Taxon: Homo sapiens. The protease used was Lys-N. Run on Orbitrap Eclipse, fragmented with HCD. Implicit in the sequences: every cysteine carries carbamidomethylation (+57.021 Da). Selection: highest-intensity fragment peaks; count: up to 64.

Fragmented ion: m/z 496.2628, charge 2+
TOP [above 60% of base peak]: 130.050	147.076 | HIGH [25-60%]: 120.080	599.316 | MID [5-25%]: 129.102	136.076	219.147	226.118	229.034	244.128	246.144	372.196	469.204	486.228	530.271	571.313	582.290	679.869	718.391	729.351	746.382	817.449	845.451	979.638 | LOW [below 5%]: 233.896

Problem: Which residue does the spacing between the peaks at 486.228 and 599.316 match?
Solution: The match is leucine or isoleucine (L/I): gap 113.088, residue mass 113.084.

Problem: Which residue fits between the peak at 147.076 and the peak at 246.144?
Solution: The match is valine (V): gap 99.068, residue mass 99.068.

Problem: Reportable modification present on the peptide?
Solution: No reportable modification.

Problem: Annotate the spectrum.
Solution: 120.080 imm(F), 130.050 y1-NH3, 147.076 y1, 226.118 b2-H2O, 244.128 b2, 246.144 y2, 469.204 b4-NH3, 486.228 b4, 582.290 b5-NH3, 599.316 b5, 718.391 a6, 729.351 b6-NH3, 746.382 b6, 817.449 a7, 845.451 b7

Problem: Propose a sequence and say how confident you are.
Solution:
1. KDQNIFVQ [very strong]

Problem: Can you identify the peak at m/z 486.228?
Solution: You are looking at b4 at m/z 486.228, which corresponds to the first 4 residues (KDQN), charge 1+.